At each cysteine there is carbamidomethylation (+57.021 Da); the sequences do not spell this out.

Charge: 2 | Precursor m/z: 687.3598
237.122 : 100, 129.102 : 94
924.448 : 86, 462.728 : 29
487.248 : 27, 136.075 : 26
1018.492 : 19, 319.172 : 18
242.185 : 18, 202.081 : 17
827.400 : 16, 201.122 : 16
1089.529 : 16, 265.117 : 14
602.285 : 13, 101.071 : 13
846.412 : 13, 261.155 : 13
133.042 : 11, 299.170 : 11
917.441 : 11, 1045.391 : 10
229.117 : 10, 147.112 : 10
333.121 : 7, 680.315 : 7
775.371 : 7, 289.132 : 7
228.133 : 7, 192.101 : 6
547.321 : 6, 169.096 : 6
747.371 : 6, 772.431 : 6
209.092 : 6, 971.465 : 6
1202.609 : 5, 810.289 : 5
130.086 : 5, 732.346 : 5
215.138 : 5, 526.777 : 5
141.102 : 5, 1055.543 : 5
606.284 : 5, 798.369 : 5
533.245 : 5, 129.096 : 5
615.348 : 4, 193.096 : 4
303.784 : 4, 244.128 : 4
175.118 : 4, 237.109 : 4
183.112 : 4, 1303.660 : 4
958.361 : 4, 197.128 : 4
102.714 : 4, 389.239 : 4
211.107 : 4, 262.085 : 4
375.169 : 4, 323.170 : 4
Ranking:
- [Gln->pyro-Glu]-QPIKPPQPADGSR - 0.99
Modified residues: cyclisation to pyroglutamate on the N-terminus | Monoisotopic mass: 1372.7099 Da | Precursor mass error: -3.5 ppm | Matched intensity: 27% | Cleavages seen: 7 of 12 | Precursor neutral mass: 1372.705 Da
Identified fragments: 101.071 -> imm(Q); 175.118 -> y1; 209.092 -> b2; 319.172 -> y3; 323.170 -> int PPQ; 462.728 -> y9^2; 526.777 -> y10^2; 547.321 -> b5; 602.285 -> y6; 606.284 -> int PPQPAD; 772.431 -> b7; 827.400 -> y8; 924.448 -> y9; 1055.543 -> b10
Further peaks fit a co-eluting peptide: TYGNMCTLTTAACKPENK (3+), giving 147.112 -> y1; 261.155 -> y2; 265.117 -> b2; 487.248 -> y4; 615.348 -> y5; 775.371 -> y6; 846.412 -> y7; 917.441 -> y8; 1018.492 -> y9

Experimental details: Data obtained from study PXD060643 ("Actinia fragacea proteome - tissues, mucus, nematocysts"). The sample material stems from Actinia fragacea. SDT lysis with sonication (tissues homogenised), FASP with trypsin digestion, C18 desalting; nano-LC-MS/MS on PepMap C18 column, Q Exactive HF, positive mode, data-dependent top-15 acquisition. Protein digestion was performed with trypsin. Spectra were recorded on Q Exactive HF using HCD fragmentation.